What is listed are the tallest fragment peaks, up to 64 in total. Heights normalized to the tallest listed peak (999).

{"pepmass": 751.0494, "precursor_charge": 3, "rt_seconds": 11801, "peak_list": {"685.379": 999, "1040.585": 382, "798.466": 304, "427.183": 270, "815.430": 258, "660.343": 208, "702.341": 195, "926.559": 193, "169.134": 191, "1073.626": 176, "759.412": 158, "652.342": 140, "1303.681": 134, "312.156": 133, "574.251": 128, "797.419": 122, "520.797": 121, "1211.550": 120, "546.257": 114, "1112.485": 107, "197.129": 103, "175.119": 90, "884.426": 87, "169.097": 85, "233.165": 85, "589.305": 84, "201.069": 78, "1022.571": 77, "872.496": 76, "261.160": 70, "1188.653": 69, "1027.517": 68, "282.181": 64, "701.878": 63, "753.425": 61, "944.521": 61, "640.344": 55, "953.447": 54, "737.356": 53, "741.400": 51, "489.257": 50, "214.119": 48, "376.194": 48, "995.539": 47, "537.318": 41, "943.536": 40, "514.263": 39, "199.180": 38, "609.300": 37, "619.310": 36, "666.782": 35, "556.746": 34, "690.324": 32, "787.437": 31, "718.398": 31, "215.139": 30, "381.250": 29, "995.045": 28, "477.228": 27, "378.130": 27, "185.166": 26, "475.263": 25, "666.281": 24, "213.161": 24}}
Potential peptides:
* AAHTLDQFC[Nethylmaleimide]VPALVANVSNR, 0.99
Modifications: N-ethylmaleimide on C9; Formula: C98H155N29O30S; Monoisotopic mass: 2250.1215 Da; Bond coverage: 13 of 19; Protein: Phosphatidylinositol 4-kinase alpha (Pi4KIIIalpha, Q9U1K8); Protein positions: 623-642
Peak identities:
mz,ion
1040.585,y10
660.343,y6
759.412,y7
520.797,y10 2+
1211.550,b10
1112.485,b9
175.119,y1
884.426,b8
589.305,y5
1022.571,y10-H2O
872.496,y8
282.181,int. PAL
737.356,b7
741.400,y7-H2O
376.194,y3
943.536,y9
609.300,b6
556.746,b9 2+
690.324,b12 2+
381.250,int. VPAL
475.263,y4

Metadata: The sample comes from Drosophila melanogaster. Sample conditions: strain: S2R+; material: cells; genotype: control knockdown (lacZ dsRNA). Proteolysis was carried out with trypsin. Measured on Q Exactive Plus (HCD).